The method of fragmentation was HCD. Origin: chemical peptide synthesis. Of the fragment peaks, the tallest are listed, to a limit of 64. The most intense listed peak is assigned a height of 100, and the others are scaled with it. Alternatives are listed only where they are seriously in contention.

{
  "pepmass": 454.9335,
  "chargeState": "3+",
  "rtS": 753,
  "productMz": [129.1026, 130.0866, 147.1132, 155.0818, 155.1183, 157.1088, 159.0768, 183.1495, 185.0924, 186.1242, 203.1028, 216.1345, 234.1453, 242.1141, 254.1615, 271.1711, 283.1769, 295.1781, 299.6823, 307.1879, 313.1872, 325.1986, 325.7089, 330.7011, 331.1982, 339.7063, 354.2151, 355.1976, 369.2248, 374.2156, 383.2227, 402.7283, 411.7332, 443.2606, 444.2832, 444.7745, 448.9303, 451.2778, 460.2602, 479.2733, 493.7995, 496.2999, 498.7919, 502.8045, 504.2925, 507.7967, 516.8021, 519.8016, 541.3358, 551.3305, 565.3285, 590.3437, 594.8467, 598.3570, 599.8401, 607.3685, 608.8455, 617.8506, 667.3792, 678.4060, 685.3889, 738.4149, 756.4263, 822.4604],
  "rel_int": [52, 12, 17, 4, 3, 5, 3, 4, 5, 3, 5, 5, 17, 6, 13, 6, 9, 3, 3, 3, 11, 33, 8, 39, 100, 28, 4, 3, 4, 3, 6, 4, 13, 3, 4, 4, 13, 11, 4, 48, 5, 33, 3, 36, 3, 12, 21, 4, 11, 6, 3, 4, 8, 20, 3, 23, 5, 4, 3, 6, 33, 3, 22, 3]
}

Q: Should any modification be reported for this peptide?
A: The answer is no.

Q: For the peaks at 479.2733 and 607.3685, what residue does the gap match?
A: Difference 128.0952, in line with lysine (K) (residue mass 128.0950).

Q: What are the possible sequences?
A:
* RPAPGKASGPLPSK [99%]

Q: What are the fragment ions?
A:
129.1026: y1-H2O
130.0866: y1-NH3
147.1132: y1
155.0818: int PG
159.0768: int AS
185.0924: int PS
186.1242: int GK
216.1345: y2-H2O
234.1453: y2
242.1141: int SGP
254.1615: b2
271.1711: y5²⁺
283.1769: int PGK
299.6823: y6²⁺
307.1879: b3-H2O
313.1872: y3-H2O
325.1986: b3
330.7011: b7-H2O²⁺
331.1982: y3
339.7063: b7²⁺
354.2151: int APGK
355.1976: int SGPL
374.2156: b8-H2O²⁺
383.2227: b8²⁺
402.7283: b9-H2O²⁺
411.7332: b9²⁺
444.2832: y4
448.9303: p-H2O³⁺
451.2778: a5
460.2602: b10²⁺
479.2733: b5
507.7967: b11-H2O²⁺
516.8021: b11²⁺
519.8016: y11²⁺
541.3358: y5
565.3285: b12²⁺
590.3437: b6-NH3
594.8467: y13-H2O²⁺
598.3570: y6
599.8401: b13-H2O²⁺
607.3685: b6
608.8455: b13²⁺
667.3792: y7-H2O
678.4060: b7
685.3889: y7
738.4149: y8-H2O
756.4263: y8
822.4604: b9

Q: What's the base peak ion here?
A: The peak at m/z 331.1982 is the ion y3, which here means the last 3 residues (PSK), charge 1+.